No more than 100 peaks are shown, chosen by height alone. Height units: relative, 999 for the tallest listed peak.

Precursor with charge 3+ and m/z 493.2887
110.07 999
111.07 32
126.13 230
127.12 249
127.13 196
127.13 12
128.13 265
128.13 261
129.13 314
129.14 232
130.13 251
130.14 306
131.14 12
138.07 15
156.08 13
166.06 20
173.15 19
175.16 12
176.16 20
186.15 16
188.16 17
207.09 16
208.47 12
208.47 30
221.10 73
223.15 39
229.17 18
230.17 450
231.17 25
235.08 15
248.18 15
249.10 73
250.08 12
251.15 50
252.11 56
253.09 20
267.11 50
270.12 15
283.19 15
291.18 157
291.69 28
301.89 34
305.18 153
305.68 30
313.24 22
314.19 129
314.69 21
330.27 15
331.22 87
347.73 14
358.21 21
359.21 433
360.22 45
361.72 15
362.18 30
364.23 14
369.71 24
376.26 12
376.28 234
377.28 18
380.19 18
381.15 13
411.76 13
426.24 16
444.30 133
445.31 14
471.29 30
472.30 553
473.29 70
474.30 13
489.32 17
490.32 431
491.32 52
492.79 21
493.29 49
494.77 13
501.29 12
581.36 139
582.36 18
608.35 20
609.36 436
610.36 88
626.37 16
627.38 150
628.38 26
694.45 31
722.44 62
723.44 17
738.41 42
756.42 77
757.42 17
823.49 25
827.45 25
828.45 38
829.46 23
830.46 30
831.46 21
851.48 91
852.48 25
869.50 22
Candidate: [+229.1629]-EIHLEHNK[+229.1629] - 0.99
Modifications: a TMT 6/10/11-plex tag on the N-terminus and a TMT 6/10/11-plex tag on K8; Monoisotopic mass: 1476.8455 Da; Intensity explained: 88%; Source protein: Asporin (Aspn, Q99MQ4); Protein's organism: Mus musculus
Labelled peaks: 110.07 is Imm-H, 111.07 is Imm-H 13C, 126.13 is tag reporter, 127.12 is tag reporter, 127.13 is tag reporter, 127.13 is tag reporter, 128.13 is tag reporter, 128.13 is tag reporter, 129.13 is tag reporter, 129.14 is tag reporter, 130.13 is tag reporter, 130.14 is tag reporter, 131.14 is tag reporter, 223.15 is int(IH-CO), 230.17 is intact tag, 231.17 is intact tag 13C, 249.10 is int(EH-H2O), 251.15 is int(IH), 252.11 is int(HN), 267.11 is int(EH), 305.18 is b3++, 305.68 is b3++ 13C, 314.19 is y3++, 314.69 is y3++ 13C, 331.22 is a1+, 359.21 is b1+, 360.22 is b1+ 13C, 361.72 is b4++, 362.18 is int(HLE-H2O), 364.23 is int(IHL), 369.71 is y4-H2O++, 376.28 is y1+, 377.28 is y1+ 13C, 380.19 is int(HLE), 381.15 is int(EHN), 426.24 is b5++, 444.30 is a2+, 445.31 is a2+ 13C, 472.30 is b2+, 490.32 is y2+, 491.32 is y2+ 13C, 493.29 is precursor+++, 581.36 is a3+, 582.36 is a3+ 13C, 609.36 is b3+, 610.36 is b3+ 13C, 627.38 is y3+, 628.38 is y3+ 13C, 694.45 is a4+, 722.44 is b4+, 723.44 is b4+ 13C, 738.41 is y4-H2O+, 756.42 is y4+, 757.42 is y4+ 13C, 823.49 is a5+, 851.48 is b5+, 852.48 is b5+ 13C, 869.50 is y5+

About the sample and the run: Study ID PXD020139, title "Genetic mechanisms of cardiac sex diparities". The sample derives from Mus musculus. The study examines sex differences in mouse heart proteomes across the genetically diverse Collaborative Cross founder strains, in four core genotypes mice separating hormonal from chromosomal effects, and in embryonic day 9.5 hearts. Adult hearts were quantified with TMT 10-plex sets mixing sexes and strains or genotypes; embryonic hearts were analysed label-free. Conditions of this sample: material: heart; mixed conditions: sexes and strains or genotypes in one TMT set; fraction: 3. The digesting enzyme was trypsin. Instrument used: Q Exactive HF. Fragmentation used: HCD.